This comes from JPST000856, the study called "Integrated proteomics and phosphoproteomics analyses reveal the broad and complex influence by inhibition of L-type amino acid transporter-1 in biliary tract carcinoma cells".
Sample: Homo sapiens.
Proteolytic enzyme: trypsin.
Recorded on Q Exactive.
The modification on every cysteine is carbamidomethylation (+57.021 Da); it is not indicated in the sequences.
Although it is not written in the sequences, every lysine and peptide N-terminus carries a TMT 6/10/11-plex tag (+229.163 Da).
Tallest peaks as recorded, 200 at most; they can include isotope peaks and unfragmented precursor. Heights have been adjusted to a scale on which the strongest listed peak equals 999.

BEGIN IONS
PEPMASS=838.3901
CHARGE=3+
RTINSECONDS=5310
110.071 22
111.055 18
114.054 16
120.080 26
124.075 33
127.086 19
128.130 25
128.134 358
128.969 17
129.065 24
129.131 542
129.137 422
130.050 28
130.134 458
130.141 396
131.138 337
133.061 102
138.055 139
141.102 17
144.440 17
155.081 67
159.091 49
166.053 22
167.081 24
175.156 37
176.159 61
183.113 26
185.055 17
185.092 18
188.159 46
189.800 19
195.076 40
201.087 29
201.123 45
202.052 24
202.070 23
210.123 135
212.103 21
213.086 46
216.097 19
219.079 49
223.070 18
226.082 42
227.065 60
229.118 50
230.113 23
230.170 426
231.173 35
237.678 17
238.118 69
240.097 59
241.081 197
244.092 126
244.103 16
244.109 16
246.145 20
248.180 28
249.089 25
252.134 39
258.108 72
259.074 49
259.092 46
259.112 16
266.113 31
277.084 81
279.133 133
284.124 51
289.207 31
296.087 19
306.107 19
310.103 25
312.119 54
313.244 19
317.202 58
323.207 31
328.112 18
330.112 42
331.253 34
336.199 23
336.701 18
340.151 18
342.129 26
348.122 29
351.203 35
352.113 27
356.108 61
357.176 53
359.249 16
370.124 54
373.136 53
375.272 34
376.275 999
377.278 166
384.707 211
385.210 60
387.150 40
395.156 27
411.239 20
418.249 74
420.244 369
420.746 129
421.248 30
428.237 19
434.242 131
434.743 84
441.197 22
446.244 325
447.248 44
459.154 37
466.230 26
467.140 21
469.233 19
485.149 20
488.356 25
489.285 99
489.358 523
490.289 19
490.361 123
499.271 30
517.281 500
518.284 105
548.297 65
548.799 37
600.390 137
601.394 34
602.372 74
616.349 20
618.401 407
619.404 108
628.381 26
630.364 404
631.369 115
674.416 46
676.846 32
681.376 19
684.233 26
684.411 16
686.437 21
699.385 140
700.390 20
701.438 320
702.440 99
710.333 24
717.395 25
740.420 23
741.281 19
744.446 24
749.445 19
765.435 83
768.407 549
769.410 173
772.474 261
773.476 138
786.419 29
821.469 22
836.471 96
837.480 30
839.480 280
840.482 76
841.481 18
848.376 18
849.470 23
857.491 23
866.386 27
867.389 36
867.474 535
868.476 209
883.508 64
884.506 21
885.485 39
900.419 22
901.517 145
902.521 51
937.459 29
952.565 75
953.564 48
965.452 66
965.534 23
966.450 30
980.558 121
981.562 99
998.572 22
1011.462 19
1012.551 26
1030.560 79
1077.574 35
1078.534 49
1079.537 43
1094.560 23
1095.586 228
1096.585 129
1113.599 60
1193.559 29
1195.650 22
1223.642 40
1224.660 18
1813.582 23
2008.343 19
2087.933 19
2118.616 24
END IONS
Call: SEALS[Phospho]S[Phospho]VLDQEEAM[Oxidation]EIK
Confidence: confident
Elemental formula: C94[13C]8H173N21[15N]2O43P2S | Theoretical neutral mass: 2512.1463 Da | Error: +0.9 ppm | Matched intensity: 54% | Source protein: TP53-binding protein 1 (TP53BP1, Q12888) | Residues: 635-651 | Taxon: Homo sapiens | Order taken from the database: S5-Q10
Peak identities:
128.130 reporter ion
128.134 reporter ion
129.131 reporter ion
129.137 reporter ion
130.134 reporter ion
130.141 reporter ion
131.138 reporter ion
230.170 cleaved tag
231.173 cleaved tag M+1
289.207 a1
317.202 b1
330.112 int(EAM[Oxidation]-H2O)
348.122 int(EAM[Oxidation])
357.176 int(LDQ)
359.249 y1-NH3
373.136 int(DQE)
376.275 y1
377.278 y1 M+1
387.150 int(QEE)
418.249 a2
428.237 b2-H2O
446.244 b2
447.248 b2 M+1
489.285 a3
489.358 y2
490.289 a3 M+1
490.361 y2 M+1
499.271 b3-H2O
517.281 b3
518.284 b3 M+1
600.390 y3-H2O
601.394 y3-H2O M+1
602.372 a4
618.401 y3
619.404 y3 M+1
630.364 b4
631.369 b4 M+1
699.385 b5-H3PO4
700.390 b5-H3PO4 M+1
701.438 y4-CH4SO
702.440 y4-CH4SO M+1
765.435 y4
772.474 y5-CH4SO
773.476 y5-CH4SO M+1
836.471 y5
837.480 y5 M+1
866.386 b6-H3PO4
901.517 y6-CH4SO
902.521 y6-CH4SO M+1
965.452 b7-H3PO4
966.450 b7-H3PO4 M+1
1030.560 y7-CH4SO
1078.534 b8-H3PO4
1079.537 b8-H3PO4 M+1
1094.560 y7
1193.559 b9-H3PO4